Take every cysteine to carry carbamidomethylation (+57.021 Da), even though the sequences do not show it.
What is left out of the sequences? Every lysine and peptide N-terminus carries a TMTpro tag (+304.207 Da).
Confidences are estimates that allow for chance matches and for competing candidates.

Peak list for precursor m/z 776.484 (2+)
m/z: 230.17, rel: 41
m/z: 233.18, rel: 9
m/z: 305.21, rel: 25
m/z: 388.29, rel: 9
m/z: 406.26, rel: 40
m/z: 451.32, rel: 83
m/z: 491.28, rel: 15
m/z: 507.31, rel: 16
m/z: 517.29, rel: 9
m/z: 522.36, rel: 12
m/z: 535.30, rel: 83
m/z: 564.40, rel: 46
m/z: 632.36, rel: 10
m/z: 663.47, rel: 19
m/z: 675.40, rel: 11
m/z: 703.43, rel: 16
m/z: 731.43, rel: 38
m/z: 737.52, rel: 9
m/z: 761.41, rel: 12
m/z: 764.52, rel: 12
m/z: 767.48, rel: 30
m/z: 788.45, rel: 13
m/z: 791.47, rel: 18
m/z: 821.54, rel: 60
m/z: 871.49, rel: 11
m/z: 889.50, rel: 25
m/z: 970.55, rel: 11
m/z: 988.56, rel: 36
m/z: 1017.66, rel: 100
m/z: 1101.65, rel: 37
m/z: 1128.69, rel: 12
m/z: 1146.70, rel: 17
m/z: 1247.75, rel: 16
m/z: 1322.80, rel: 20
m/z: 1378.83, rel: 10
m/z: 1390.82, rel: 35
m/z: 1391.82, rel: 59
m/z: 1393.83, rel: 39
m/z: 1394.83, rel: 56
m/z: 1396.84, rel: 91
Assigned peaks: y1 +K (451.32) | y2 +L (564.40) | y3 +V (663.47) | y4 +T (764.52) | y5 +G (821.54) | y7 +PV (1017.66) | y8 +E (1146.70) | b1 +T (406.26) | b2 +E (535.30) | b3 +P (632.36) | b4 +V (731.43) | b5 +G (788.45) | b6 +T (889.50) | b7 +V (988.56) | b8 +L (1101.65) | y8-H2O (1128.69) | b2-H2O (517.29) | b6-H2O (871.49) | b7-H2O (970.55) | a2 (507.31) | a4 (703.43) | prec-H2O^2 (767.48) | tag ion (305.21)
Rank 1: TEPVGTVLK
How sure: confident
Modifications: only the fixed ones
Calculated mass: 1550.9529 Da
Share of listed intensity explained: 62%
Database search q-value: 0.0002
From protein: Prostaglandin reductase 3 (PTGR3, Q8N4Q0)
Residues: 226-234
Precursor neutral mass: 1550.953 Da

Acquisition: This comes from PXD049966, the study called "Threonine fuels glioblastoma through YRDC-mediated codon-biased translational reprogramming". Species of origin: Homo sapiens. Cell pellets lysed in NP-40 buffer with protease and phosphatase inhibitors; 50 µg protein trypsin-digested, TMTpro labelled, fractionated, and analysed on an Orbitrap Fusion Lumos with MS2 acquisition. Conditions of this sample: strain: GSC456; material: glioblastoma stem cells; health: glioblastoma; fraction: 04. Proteins were proteolysed with trypsin. Acquisition: HCD on Orbitrap Fusion Lumos.